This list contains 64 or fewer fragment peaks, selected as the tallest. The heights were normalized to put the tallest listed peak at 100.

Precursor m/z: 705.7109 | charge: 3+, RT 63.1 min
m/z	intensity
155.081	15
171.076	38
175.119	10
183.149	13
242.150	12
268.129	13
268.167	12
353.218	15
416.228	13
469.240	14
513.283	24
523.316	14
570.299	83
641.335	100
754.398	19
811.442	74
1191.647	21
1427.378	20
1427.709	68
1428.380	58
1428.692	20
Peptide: GLP[+15.9949]GVAGAVGEP[+15.9949]GPLGIAGPP[+15.9949]GAR [very low, 35%]
Measured neutral mass: 2114.111 Da
Fragment annotation:
mz,ion
641.335,y7
570.299,y6
811.442,y9
171.076,P[+15.9949]G internal
513.283,y5
1191.647,y13
155.081,GP internal
469.240,P[+15.9949]GVAGA internal
268.129,P[+15.9949]GP internal
416.228,y4
242.150,GIA internal
268.167,GPL internal
175.119,y1

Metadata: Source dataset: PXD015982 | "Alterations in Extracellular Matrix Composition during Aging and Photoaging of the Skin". Sample source (organism): Homo sapiens. Recorded for this sample: material: skin, inner arm (sun-protected); extract: insoluble ECM fraction (CNBr digest). Cleaved with trypsin. These spectra were measured on LTQ Orbitrap Velos.